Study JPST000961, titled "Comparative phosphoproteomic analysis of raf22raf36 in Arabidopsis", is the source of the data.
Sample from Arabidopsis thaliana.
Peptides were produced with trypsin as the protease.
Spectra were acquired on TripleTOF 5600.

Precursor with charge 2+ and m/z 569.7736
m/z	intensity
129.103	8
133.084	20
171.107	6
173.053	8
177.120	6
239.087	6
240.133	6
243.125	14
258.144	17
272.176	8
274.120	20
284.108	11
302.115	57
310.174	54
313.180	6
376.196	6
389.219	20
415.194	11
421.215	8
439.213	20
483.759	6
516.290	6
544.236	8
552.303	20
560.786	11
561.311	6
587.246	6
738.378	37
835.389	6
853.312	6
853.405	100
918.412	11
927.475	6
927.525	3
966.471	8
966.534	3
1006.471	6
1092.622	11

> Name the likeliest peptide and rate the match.
DGIDWLEYK
Reliability: 99%
Alternative assignments: none

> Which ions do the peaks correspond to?
y2 (310.174) | y3 (439.213) | y4 (552.303) | y5 (738.378) | y6 (853.405) | y7 (966.471) | y7(2+) (483.759) | b2 (173.053) | b5 (587.246) | y3-H2O (421.215) | y6-H2O (835.389) | y8-NH3 (1006.471) | a3 (258.144) | internal-IDW (415.194) | internal-DWLE (544.236)